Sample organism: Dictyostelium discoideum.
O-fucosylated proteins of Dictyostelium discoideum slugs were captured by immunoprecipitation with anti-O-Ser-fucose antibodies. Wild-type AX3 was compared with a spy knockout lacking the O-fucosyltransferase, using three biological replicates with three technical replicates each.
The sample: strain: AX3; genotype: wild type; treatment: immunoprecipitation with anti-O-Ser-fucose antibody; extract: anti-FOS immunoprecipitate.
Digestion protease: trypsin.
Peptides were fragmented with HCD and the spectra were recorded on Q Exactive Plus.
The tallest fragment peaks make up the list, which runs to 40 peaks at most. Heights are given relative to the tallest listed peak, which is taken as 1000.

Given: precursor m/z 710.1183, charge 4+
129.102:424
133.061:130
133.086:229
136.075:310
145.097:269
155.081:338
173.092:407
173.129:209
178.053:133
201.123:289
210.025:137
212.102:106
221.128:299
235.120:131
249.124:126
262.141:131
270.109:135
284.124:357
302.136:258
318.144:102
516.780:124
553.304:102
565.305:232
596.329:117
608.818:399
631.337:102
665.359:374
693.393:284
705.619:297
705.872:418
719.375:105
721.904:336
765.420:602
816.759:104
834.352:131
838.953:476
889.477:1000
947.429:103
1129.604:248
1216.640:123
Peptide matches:
1) ATEASATSDLLTFSLLSPHQTIYKDK: 99%
Mods: none
Elemental formula: C126H201N31O43
Backbone bonds with an ion: 14 of 25
Cleavage: one end was not made by the enzyme
Fragment matches:
y1-H2O 129.102
imm. Y 136.075
a2 145.097
b2-H2O 155.081
b2 173.092
int. SL-CO 173.129
int. SL 201.123
int. TF-CO 221.128
int. PH 235.120
int. TF 249.124
y2 262.141
b3-H2O 284.124
b3 302.136
y8(2+) 516.780
y4 553.304
y9(2+) 565.305
y10(2+) 608.818
y11(2+) 665.359
p-H2O(4+) 705.619
p-NH3(4+) 705.872
y12(2+) 721.904
y13(2+) 765.420
b9 834.352
y14(2+) 838.953
y15(2+) 889.477
b10 947.429
y9 1129.604
y10 1216.640